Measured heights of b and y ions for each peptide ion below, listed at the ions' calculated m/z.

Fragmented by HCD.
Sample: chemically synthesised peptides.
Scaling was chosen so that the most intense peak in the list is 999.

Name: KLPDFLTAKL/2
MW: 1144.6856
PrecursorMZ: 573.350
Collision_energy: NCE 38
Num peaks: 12
132.102 67 y1
242.186 466 b2
260.197 599 y2
331.234 200 y3
432.282 466 y4
452.761 266 y8++
545.366 133 y5
692.434 333 y6
807.461 266 y7
886.503 200 b8
904.514 999 y8
1017.598 67 y9

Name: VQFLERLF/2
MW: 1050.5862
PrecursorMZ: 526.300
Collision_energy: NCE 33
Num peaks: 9
166.086 20 y1
228.134 280 b2
375.203 30 b3
435.271 60 y3
564.314 150 y4
677.398 250 y5
773.430 20 b6
824.466 999 y6
952.525 60 y7

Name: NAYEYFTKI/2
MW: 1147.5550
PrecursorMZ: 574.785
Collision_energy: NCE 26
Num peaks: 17
132.102 70 y1
186.087 470 b2
260.197 150 y2
349.151 240 b3
361.245 110 y3
478.193 80 b4
482.245 40 y7++
508.313 160 y4
509.237 20 b8++
517.763 20 y8++
641.257 30 b5
671.376 300 y5
788.325 30 b6
800.419 470 y6
889.373 50 b7
963.482 999 y7
1034.519 100 y8

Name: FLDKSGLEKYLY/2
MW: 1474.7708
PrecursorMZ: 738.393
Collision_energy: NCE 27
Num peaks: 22
182.081 250 y1
261.160 220 b2
295.165 260 y2
376.187 140 b3
458.229 90 y3
504.282 100 b4
509.782 70 b9++
550.803 90 y9++
586.324 100 y4
591.314 569 b5
608.316 200 y10++
647.856 999 b11++
664.858 110 y11++
761.419 100 b7
885.472 100 y7
890.462 210 b8
972.504 190 y8
1018.557 330 b9
1100.599 70 y9
1181.620 220 b10
1215.626 120 y10
1294.704 70 b11

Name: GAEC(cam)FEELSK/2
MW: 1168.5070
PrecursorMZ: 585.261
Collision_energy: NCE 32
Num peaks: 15
129.066 889 b2
147.113 190 y1
234.145 599 y2
258.108 220 b3
347.229 380 y3
376.695 60 y6++
418.139 60 b4
456.710 180 y7++
476.271 450 y4
521.232 20 y8++
565.208 20 b5
605.314 599 y5
752.383 999 y6
912.413 739 y7
1041.456 280 y8

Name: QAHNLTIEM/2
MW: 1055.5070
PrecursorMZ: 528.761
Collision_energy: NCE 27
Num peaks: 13
150.058 999 y1
279.101 342 y2
333.172 143 b6++
337.162 71 b3
389.714 57 b7++
392.185 71 y3
451.205 86 b4
454.235 114 b8++
493.233 29 y4
564.289 243 b5
665.337 885 b6
778.421 771 b7
907.463 585 b8

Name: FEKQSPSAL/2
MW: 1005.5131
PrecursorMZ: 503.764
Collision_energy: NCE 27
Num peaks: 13
132.102 809 y1
203.139 639 y2
277.118 420 b2
387.224 340 y4
402.698 240 b7++
438.217 290 b8++
474.256 110 y5
533.272 140 b4
620.304 320 b5
730.409 999 y7
804.389 340 b7
859.452 310 y8
875.426 559 b8